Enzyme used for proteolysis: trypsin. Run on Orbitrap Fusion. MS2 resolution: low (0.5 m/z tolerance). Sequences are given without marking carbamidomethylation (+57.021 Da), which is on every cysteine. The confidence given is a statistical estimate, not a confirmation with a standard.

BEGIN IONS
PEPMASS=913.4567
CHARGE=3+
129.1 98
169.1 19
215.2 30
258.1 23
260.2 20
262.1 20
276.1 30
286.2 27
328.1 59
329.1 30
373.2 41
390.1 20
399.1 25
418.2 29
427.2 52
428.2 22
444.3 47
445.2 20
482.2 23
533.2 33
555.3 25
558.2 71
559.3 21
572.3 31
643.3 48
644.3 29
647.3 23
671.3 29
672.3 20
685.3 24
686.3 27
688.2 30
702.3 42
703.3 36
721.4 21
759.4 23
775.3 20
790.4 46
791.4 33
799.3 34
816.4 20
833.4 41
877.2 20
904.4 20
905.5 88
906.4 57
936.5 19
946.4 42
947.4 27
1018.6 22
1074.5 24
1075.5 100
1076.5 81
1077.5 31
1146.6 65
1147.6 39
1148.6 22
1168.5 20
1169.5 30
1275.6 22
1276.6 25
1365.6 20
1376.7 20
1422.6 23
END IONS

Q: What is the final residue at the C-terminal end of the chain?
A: K, lysine.

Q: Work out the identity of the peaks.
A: y2 at 260.2; y4 at 444.3; y5 at 572.3; y6 at 643.3; y7 at 790.4; y8 at 905.5; y9 at 1018.6; y10 at 1075.5; y11 at 1146.6; y12 at 1275.6; b2 at 276.1; b7 at 833.4; b8 at 946.4; b9 at 1074.5; y1-H2O at 129.1; y5-NH3 at 555.3; b2-H2O at 258.1; b6-NH3 at 685.3; b7-NH3 at 816.4; y3 or b3 at 373.2; b6 or y13++ at 702.3; y8 isotope at 906.4; b8 isotope at 947.4; y10 isotope at 1076.5; y11 isotope at 1147.6

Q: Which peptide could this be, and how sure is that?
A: FKPDDVMIQTCQEAGIDFAQALIK (confident, 99%)